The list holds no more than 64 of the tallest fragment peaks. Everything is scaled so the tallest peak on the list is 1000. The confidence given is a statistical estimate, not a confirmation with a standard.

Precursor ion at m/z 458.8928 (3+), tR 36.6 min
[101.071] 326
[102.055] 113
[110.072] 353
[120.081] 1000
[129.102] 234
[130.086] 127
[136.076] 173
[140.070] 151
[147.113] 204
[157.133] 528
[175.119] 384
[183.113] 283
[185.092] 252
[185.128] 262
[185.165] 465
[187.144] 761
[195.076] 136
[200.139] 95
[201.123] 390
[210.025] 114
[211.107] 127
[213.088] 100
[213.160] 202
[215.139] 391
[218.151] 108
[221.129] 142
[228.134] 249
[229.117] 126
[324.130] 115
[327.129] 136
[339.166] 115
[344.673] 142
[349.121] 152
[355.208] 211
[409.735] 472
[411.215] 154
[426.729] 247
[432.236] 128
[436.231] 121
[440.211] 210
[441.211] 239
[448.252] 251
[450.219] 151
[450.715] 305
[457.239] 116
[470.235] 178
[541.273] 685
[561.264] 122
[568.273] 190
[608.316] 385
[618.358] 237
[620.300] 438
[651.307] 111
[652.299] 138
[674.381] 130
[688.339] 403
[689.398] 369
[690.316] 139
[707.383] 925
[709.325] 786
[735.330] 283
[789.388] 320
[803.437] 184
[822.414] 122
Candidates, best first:
- QTDLQTFADHAK (confident, 99%)
Mods: none; Chemical formula: C59H91N17O21; Error: -0.7 ppm; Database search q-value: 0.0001; From protein: Ornithine carbamoyltransferase (argF, Q55497); Position in protein: 108-119; Stretches of unproven order: Q1-Q5
Fragment annotation:
a1	101.071
H immonium	110.072
F immonium	120.081
y1-H2O	129.102
y1-NH3	130.086
y1	147.113
y2-H2O	200.139
y2-NH3	201.123
b2-NH3	213.088
y2	218.151
int(ADH)	324.130
b3-H2O	327.129
y6 2+	344.673
y3	355.208
b4-H2O	440.211
y8-H2O 2+	450.219
y8-NH3 2+	450.715
y4	470.235
y5	541.273
b5-H2O	568.273
y6	688.339
y7	789.388

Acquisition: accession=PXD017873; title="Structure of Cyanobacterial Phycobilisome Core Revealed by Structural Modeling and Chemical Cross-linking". Source species: Synechocystis sp. PCC 6803 substr. GT-S. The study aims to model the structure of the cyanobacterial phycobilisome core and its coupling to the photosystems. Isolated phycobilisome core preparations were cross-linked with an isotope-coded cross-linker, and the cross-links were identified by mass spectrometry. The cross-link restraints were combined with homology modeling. Experimental condition: treatment: BS3 chemical cross-linking. The digest was prepared with trypsin. Measured on Q Exactive HF.